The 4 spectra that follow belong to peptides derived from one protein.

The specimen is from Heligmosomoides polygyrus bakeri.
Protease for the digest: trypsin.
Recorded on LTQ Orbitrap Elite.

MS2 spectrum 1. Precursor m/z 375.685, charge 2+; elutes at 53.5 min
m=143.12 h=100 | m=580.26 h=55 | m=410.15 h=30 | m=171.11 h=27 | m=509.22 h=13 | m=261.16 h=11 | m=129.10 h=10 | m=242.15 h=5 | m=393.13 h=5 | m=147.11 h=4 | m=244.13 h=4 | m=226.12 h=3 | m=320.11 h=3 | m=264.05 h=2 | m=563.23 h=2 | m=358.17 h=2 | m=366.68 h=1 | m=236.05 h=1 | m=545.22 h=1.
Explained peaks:
147.11 → y1
261.16 → y2
410.15 → y3
509.22 → y4
580.26 → y5
171.11 → b2
242.15 → b3
129.10 → y1-H2O
244.13 → y2-NH3
393.13 → y3-NH3
563.23 → y5-NH3
143.12 → a2
366.68 → precursor-H2O(2+)
236.05 → internal-C(mmts)N-CO
264.05 → internal-C(mmts)N
320.11 → internal-AVC(mmts)
Peptide call: GIAVC(mmts)NK (confidence 0.99)

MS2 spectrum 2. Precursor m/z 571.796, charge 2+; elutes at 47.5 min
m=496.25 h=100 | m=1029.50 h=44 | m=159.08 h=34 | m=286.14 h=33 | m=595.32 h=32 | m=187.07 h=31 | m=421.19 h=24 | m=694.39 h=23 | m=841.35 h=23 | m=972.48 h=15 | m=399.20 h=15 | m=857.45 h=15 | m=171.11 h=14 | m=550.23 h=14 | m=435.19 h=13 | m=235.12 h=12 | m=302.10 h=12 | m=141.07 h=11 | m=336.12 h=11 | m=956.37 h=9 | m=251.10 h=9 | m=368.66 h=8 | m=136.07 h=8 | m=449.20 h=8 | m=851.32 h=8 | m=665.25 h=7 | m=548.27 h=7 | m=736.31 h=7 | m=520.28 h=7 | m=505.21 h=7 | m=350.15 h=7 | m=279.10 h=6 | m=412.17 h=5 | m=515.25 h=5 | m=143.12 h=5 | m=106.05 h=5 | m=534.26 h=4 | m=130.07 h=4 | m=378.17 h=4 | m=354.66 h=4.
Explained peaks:
399.20 → y3
496.25 → y4
595.32 → y5
694.39 → y6
857.45 → y7
972.48 → y8
1029.50 → y9
515.25 → y9(2+)
171.11 → b2
286.14 → b3
449.20 → b4
548.27 → b5
143.12 → a2
520.28 → a5
251.10 → internal-DY-CO
279.10 → internal-DY
336.12 → internal-GDY
350.15 → internal-PHD
378.17 → internal-DYV
435.19 → internal-GDYV
136.07 → Imm-Y
Peptide call: IGDYVVPHDK (confidence 0.99)

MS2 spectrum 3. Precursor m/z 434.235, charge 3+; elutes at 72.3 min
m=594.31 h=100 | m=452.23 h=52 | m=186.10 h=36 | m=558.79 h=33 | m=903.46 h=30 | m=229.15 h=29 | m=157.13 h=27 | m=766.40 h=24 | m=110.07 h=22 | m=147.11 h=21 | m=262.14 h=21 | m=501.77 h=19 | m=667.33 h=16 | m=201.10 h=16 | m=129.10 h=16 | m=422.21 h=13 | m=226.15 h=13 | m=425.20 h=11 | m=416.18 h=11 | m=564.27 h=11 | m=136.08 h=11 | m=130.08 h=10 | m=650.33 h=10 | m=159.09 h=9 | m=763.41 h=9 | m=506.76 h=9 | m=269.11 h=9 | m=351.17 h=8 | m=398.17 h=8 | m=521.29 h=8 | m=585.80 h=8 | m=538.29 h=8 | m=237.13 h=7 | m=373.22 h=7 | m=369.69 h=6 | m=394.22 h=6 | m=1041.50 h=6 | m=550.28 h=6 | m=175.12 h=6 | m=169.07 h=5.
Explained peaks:
262.14 → y2
425.20 → y3
538.29 → y4
667.33 → y5
766.40 → y6
903.46 → y7
452.23 → y7(2+)
501.77 → y8(2+)
558.79 → y9(2+)
594.31 → y10(2+)
763.41 → b7
550.28 → y9-NH3(2+)
585.80 → y10-NH3(2+)
157.13 → a2
237.13 → internal-VH
422.21 → internal-ANVH
110.07 → Imm-H
136.08 → Imm-Y
Peptide call: LANVHVELYDK (confidence 0.99)

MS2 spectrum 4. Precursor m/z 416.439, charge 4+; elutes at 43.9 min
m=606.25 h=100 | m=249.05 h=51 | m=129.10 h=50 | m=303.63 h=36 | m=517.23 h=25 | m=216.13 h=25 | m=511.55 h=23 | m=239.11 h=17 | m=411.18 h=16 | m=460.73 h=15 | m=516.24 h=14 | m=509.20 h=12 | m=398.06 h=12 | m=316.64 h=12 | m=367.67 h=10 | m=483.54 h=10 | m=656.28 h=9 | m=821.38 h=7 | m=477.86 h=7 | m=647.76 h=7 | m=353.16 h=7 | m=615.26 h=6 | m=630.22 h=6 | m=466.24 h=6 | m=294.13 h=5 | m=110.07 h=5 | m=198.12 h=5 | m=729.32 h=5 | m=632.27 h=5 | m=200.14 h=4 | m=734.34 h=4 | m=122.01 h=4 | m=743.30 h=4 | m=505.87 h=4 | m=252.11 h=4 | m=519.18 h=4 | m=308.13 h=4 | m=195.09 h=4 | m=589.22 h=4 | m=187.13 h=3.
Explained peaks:
509.20 → y4
606.25 → y5
303.63 → y5(2+)
734.34 → y6
821.38 → y7
460.73 → y8(2+)
656.28 → y11(2+)
483.54 → y12(3+)
466.24 → b4
743.30 → b6
589.22 → y5-NH3
516.24 → y9-NH3(2+)
647.76 → y11-NH3(2+)
216.13 → internal-SK
239.11 → internal-TH
252.11 → internal-HN
110.07 → Imm-H
Peptide call: LTHNC(mmts)QVSKPGC(mmts)QR (confidence 0.99)

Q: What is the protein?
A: Transthyretin-like family protein (HPBE_LOCUS9296, A0A183FP04).

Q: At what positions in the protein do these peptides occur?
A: GIAVCNK (28-34), LANVHVELYDK (37-47), LTHNCQVSKPGCQR (85-98), IGDYVVPHDK (99-108).

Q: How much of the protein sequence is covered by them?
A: Coverage = 42/131 residues = 32%.